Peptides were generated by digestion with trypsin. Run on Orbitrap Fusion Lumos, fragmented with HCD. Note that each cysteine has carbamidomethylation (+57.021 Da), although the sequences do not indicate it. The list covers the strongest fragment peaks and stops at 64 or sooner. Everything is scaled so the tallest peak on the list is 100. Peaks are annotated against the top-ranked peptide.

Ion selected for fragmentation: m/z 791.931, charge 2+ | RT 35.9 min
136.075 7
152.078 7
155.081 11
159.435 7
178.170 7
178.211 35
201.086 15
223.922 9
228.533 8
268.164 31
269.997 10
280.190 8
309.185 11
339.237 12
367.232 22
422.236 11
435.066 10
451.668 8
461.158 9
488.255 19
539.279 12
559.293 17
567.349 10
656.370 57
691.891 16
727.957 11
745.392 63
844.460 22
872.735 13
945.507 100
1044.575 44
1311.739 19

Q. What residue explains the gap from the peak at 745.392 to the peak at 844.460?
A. The peaks are 99.068 apart, matching valine (V) with residue mass 99.068.

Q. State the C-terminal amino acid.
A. R, arginine.

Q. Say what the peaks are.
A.
- internal-PG, 155.081
- b2+, 201.086
- internal-PGL, 268.164
- internal-PGLV, 367.232
- y4+, 488.255
- b6+, 539.279
- y5+, 559.293
- internal-PGLVTV, 567.349
- y13++, 656.370
- y14++, 691.891
- y7+, 745.392
- y8+, 844.460
- y9+, 945.507
- y10+, 1044.575
- y13+, 1311.739

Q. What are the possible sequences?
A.
1) AEAPGLVTVSVAGQQR, 99%

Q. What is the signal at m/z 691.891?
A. Peak at m/z 691.891, assigned y14++: the last 14 residues (APGLVTVSVAGQQR), charge 2+.

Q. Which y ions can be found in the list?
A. y4, y5, y7, y8, y9, y10, y13 and y14.

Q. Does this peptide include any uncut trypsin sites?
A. None present.